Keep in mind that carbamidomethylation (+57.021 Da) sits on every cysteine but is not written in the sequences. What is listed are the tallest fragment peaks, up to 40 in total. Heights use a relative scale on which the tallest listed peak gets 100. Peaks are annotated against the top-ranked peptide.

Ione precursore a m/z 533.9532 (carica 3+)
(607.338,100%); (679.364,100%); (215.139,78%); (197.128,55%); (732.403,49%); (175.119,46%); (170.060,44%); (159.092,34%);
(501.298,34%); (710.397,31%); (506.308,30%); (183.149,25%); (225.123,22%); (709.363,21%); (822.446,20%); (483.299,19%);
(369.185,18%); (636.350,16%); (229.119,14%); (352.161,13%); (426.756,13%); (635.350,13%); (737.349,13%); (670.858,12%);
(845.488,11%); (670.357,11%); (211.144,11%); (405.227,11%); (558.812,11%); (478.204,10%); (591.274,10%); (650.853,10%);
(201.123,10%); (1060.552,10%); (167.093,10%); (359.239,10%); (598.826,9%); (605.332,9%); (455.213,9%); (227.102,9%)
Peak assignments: {"607.338": "y10++", "679.364": "y12++", "215.139": "a2", "732.403": "y6", "175.119": "y1", "501.298": "y8++", "506.308": "y4", "183.149": "internal IP-CO", "225.123": "b2-H2O", "369.185": "b7-H2O++", "635.350": "y5", "670.858": "y12-H2O++ isotope", "845.488": "y7", "670.357": "y12-H2O++", "211.144": "internal IP", "558.812": "y9++", "650.853": "y11++", "359.239": "y3", "598.826": "y10-NH3++", "227.102": "internal PE"}
Interpretation: EIGSPDRIPEFIAR
Estimated confidence: firm, 99%
Chemical formula: C71H114N20O22 | Theoretical neutral mass: 1598.8417 Da | Precursor error: -2.4 ppm | Share of listed intensity explained: 62% | Bonds covered: 11 of 13 | Protein's organism: Ruegeria pomeroyi | Observed mass: 1598.838 Da

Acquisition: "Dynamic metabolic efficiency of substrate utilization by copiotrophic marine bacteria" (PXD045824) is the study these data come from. Species in the dataset: Alteromonas macleodii and Ruegeria pomeroyi DSS-3. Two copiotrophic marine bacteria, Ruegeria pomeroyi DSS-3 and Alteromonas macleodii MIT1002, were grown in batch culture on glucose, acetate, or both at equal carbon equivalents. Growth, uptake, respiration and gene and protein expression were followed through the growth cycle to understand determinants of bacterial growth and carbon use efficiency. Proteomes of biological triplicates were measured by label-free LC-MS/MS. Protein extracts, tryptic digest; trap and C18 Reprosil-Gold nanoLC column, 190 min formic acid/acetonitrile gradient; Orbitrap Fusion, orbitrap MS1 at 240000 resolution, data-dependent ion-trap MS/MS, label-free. Proteolysis: trypsin. Run on Orbitrap Fusion.